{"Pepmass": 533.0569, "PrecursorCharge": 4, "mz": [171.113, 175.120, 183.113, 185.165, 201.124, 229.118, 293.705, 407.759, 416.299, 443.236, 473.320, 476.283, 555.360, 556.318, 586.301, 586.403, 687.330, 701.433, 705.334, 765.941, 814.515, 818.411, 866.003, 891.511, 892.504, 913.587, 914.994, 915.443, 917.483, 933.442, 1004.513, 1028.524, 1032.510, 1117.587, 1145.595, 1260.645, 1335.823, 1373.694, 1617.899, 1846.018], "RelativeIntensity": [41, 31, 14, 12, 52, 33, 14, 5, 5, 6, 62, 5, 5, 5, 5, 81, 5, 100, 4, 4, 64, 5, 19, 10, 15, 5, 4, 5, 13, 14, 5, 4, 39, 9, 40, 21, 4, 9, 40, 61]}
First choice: AVIDLSNRPYSVIDLGLKR (confidence 0.99)
Modifications: none
Mass error: -0.9 ppm
Protein match: Imidazoleglycerol-phosphate dehydratase (BJF96_g6060, A0A2J8EYZ5)
Position in protein: 137-155
Organism: Verticillium dahliae
Observed mass: 2128.198 Da
Residues the ladder does not order: A1-V2, N7-S11, L17-K18
Interpreted peaks: 171.11 [b(2)] | 175.12 [y(1)] | 183.11 [int. LS-H2O] | 201.12 [int. LS] | 229.12 [int. ID] | 293.71 [y(5)++] | 407.76 [y(7)++] | 416.30 [y(3)] | 473.32 [y(4)] | 586.40 [y(5)] | 701.43 [y(6)] | 765.94 [y(13)++] | 814.52 [y(7)] | 866.00 [y(15)++] | 913.59 [y(8)] | 914.99 [y(16)-NH3++] | 1617.90 [y(14)] | 1846.02 [y(16)]

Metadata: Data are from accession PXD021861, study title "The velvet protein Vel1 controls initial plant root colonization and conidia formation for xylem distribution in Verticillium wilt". Sample: Verticillium dahliae JR2. The sample: strain: JR2; material: mycelium; medium: potato dextrose medium; time: 72 h growth; extract: GFP-Trap affinity pull-down. For digestion, trypsin was used. The instrument in this experiment was Q Exactive HF. Charge deconvolution was applied to those fragments whose charge was readable.